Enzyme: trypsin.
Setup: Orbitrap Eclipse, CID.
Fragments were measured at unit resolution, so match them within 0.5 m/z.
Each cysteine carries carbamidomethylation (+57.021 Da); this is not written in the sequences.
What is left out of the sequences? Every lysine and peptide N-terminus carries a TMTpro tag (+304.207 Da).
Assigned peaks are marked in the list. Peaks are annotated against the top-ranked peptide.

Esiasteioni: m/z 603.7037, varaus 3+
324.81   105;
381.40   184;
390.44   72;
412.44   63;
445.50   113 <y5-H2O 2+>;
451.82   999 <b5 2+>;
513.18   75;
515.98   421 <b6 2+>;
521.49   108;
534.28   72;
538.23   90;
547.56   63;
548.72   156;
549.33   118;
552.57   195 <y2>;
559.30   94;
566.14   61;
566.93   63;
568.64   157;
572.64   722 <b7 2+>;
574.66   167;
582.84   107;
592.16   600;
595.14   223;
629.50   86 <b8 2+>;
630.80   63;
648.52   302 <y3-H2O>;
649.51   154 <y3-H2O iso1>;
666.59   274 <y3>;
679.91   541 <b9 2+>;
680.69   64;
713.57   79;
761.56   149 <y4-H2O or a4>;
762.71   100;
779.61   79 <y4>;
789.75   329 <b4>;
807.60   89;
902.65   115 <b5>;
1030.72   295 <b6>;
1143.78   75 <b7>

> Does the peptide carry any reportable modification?
Modifications to report: none.

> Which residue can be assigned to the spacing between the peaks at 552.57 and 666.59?
The residue mass of asparagine (N) is 114.04, which matches the gap of 114.02.

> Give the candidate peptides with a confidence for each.
ILEELQLNTK
Certainty: high, 99%